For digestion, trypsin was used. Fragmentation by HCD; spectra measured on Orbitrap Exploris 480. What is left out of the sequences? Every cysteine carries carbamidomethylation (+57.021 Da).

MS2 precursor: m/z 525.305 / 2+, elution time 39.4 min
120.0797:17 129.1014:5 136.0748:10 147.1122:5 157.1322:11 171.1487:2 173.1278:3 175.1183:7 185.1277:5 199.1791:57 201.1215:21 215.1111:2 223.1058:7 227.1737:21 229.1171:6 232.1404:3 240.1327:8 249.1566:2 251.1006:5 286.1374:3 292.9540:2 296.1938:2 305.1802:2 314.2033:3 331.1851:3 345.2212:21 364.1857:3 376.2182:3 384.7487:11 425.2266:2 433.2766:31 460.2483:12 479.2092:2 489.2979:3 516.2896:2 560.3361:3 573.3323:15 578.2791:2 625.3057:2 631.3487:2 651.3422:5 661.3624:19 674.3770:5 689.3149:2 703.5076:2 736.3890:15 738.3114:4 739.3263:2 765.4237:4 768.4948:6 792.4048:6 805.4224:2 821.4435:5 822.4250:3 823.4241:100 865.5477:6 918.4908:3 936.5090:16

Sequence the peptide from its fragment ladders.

The precursor m/z of 525.305 at charge 2+ translates to a neutral mass of 1048.595 Da.

y series, read from the C-terminus, starting from water plus a proton (19.018):
y1 175.1183: +156.1005 = R
y2 232.1404: +57.0221 = G
y3 345.2212: +113.0808 = L/I
y4 460.2483: +115.0271 = D
y5 573.3323: +113.0840 = L/I
y6 736.3890: +163.0567 = Y
y7 823.4241: +87.0351 = S
y8 936.5090: +113.0849 = L/I
Beyond the last y ion, up to the whole peptide (MH+): 113.09 = L/I

b-ion series, N-terminus onward, starting at 1.007 (a proton):
b2 227.1737: +226.1664 = maybe L/I + L/I
b3 314.2033: +87.0296 = S

The match is ILSYIDIGR (calculated mass 1048.592 Da). The steps do not tell L from I, so the letters chosen there are not shown by the ladders.

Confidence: 0.99
Fragment assignments: {"y1+": 175.1183, "y2+": 232.1404, "y3+": 345.2212, "y4+": 460.2483, "y5+": 573.3323, "y6+": 736.3890, "y7+": 823.4241, "y8+": 936.5090, "b2+": 227.1737, "b3+": 314.2033, "y2-NH3+": 215.1111, "y7-H2O+": 805.4224, "y8-H2O+": 918.4908, "b3-H2O+": 296.1938, "a2+": 199.1791, "prec-H2O++": 516.2896, "internal-LS-CO": 173.1278, "internal-LS": 201.1215, "internal-SY-CO": 223.1058, "internal-ID": 229.1171, "internal-SY": 251.1006, "internal-DIG": 286.1374, "internal-LSY": 364.1857, "internal-SYID": 479.2092, "immonium Y": 136.0748}